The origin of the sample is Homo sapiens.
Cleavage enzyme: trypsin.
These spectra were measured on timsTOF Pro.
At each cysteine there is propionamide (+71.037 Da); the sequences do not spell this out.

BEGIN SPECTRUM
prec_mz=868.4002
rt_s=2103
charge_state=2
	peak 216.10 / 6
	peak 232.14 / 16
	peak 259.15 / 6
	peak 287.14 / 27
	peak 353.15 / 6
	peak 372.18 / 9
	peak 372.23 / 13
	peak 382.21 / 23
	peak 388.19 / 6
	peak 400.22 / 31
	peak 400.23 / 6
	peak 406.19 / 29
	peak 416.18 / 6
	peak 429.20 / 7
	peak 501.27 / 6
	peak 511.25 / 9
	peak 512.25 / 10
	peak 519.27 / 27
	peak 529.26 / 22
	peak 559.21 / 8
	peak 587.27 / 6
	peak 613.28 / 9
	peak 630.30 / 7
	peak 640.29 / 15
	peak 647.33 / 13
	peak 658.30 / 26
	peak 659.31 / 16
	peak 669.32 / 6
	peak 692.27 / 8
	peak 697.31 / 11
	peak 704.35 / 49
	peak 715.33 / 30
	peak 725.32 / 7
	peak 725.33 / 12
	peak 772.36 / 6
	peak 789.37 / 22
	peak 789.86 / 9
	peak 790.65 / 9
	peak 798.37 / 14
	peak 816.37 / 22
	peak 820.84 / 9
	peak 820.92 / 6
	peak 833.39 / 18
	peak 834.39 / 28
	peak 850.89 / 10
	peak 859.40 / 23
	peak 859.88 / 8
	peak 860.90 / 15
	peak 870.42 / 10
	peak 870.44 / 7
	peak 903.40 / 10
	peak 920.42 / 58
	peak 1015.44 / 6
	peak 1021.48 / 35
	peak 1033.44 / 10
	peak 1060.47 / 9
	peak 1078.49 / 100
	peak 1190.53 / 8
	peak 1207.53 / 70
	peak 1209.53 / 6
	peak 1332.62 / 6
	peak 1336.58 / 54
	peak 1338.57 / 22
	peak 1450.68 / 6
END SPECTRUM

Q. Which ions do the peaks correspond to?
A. 1078.49 (y10+), 1207.53 (y11+), 920.42 (y8+), 1336.58 (y12+), 704.35 (y6+), 1021.48 (y9+), 400.22 (b5+), 715.33 (b8+), 406.19 (y3+), 519.27 (y4+), 287.14 (b4+), 658.30 (b7+), 859.40 (precursor-H2O++), 382.21 (b5-H2O+), 529.26 (b6+), 789.37 (y15++), 816.37 (b9+), 833.39 (y7+), 232.14 (y2+), 640.29 (b7-H2O+), 798.37 (b9-H2O+), 372.23 (a5+), 647.33 (y5+), 725.33 (y13++), 697.31 (b8-H2O+), 903.40 (b10+), 511.25 (b6-H2O+), 372.18 (int LEE), 1060.47 (y10-H2O+), 1190.53 (y11-NH3+), 859.88 (precursor-NH3++), 630.30 (y5-NH3+), 429.20 (int LEEG), 216.10 (b3+)

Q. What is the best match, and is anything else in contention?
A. SAGALEEGTSEGQLCGR (prob. 0.99)